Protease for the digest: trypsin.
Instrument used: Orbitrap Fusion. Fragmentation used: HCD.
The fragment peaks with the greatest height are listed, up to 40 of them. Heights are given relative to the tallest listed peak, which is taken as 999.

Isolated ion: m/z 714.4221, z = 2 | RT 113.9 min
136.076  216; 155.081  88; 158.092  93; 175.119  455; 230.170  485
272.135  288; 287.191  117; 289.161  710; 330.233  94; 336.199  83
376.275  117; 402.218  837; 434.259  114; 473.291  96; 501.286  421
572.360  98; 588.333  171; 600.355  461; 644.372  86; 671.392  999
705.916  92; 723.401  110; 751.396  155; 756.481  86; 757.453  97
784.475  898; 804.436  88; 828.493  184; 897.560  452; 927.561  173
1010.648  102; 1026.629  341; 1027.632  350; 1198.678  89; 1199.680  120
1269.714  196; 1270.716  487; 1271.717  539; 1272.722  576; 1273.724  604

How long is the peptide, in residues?
It has 11 residues.

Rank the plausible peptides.
[+229.1629]-GDVVALLLENR
Est. probability: 99%

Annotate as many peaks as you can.
y1 175.119
y2 289.161
y5 644.372
y6 757.453
y7 828.493
y8 927.561
y9 1026.629
b1 287.191
b2 402.218
b3 501.286
b4 600.355
b5 671.392
b6 784.475
b7 897.560
b8 1010.648
y1-NH3 158.092
y2-NH3 272.135
a3 473.291
a4 572.360
a6 756.481
precursor-NH3++ 705.916
whole tag 230.170
y9 isotope 1027.632

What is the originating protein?
long-chain-fatty-acid--CoA ligase (Fatp1, E1JHE4), residues 226 to 236.